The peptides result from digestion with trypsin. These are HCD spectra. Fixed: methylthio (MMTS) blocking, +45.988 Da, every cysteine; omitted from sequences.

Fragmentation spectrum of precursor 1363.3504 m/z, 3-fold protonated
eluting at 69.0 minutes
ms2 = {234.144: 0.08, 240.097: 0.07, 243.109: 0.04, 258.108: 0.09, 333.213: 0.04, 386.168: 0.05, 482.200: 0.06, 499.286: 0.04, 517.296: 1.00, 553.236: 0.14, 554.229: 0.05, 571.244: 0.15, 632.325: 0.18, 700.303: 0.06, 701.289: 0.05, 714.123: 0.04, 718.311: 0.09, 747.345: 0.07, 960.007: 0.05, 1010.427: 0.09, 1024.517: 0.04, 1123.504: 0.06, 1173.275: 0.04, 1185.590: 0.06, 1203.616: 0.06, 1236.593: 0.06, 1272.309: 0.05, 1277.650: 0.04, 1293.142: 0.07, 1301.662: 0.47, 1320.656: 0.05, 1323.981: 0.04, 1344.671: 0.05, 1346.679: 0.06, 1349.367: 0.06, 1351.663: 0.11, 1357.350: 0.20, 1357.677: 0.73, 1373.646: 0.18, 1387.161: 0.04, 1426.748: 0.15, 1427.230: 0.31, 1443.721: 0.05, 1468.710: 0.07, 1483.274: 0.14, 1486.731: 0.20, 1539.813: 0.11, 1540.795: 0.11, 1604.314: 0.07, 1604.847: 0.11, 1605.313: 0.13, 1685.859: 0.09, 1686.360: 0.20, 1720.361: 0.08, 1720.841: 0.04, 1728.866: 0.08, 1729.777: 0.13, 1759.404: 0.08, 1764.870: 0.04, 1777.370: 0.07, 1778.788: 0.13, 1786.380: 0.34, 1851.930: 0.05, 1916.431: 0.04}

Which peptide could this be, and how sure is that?
EQQNAFYEILHLPNLTEEQRNGFIQSLKDDPSVSK (99%)

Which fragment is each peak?
517.296 -> y5; 1357.677 -> precursor-NH3+++; 1301.662 -> y23++; 1786.380 -> b30++; 1686.360 -> y29++ iso1; 1357.350 -> precursor-H2O+++; 1486.731 -> b12; 1373.646 -> b11; 632.325 -> y6; 1426.748 -> y25++; 571.244 -> b5; 1483.274 -> y26++; 553.236 -> b5-H2O; 1539.813 -> y27++; 1010.427 -> b8; 258.108 -> b2; 1685.859 -> y29++; 718.311 -> b6; 234.144 -> y2; 1720.361 -> b29-NH3++; 1728.866 -> b29++; 1759.404 -> y30++; 240.097 -> b2-H2O; 1604.314 -> y28++; 1777.370 -> b30-H2O++; 1293.142 -> y23-NH3++; 747.345 -> y7; 1468.710 -> b12-H2O; 482.200 -> b4-H2O; 1185.590 -> y11-H2O; 1236.593 -> b10; 1123.504 -> b9; 700.303 -> b6-H2O; 1203.616 -> y11; 554.229 -> b5-NH3; 701.289 -> b6-NH3; 960.007 -> y17++; 386.168 -> b3; 1851.930 -> y32++; 1024.517 -> y18++; 243.109 -> internal QN; 333.213 -> y3; 499.286 -> y5-H2O; 1277.650 -> y33+++